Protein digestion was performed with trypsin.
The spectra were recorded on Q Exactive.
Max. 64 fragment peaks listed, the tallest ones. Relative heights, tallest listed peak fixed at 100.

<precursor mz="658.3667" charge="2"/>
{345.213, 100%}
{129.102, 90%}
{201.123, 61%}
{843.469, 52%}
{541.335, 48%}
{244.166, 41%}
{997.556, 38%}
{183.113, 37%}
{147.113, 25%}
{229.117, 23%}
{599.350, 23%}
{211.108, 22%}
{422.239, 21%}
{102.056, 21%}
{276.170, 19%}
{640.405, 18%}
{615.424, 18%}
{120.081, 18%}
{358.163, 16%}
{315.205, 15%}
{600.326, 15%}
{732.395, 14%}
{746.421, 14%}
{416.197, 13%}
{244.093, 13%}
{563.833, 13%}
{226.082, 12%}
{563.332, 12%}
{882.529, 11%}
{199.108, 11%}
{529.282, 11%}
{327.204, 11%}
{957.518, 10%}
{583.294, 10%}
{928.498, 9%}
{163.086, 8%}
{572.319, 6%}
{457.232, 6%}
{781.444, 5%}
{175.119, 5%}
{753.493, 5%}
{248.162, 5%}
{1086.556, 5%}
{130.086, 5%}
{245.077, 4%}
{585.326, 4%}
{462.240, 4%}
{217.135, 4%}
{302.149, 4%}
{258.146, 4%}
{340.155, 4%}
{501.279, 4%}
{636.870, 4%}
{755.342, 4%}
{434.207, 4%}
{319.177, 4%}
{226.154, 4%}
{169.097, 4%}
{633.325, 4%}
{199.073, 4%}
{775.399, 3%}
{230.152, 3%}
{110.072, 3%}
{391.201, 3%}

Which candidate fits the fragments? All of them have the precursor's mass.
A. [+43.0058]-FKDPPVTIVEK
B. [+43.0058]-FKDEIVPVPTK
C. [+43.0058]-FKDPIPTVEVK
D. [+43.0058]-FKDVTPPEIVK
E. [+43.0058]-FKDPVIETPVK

Answer: B, [+43.0058]-FKDEIVPVPTK.

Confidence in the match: 0.85
Peak labels: imm(E) = 102.06, imm(F) = 120.08, y1-H2O = 129.10, y1-NH3 = 130.09, y1 = 147.11, a1 = 163.09, y2-H2O = 230.15, y2 = 248.16, b2-NH3 = 302.15, b2 = 319.18, y3-H2O = 327.20, y3 = 345.21, internal DEI = 358.16, b3-H2O = 416.20, b3 = 434.21, internal DEIV = 457.23, y5 = 541.34, y10(2+) = 563.33, y10(2+) M+1 = 563.83, y6 = 640.41, y7 = 753.49, b6 = 775.40, y8 = 882.53, y9 = 997.56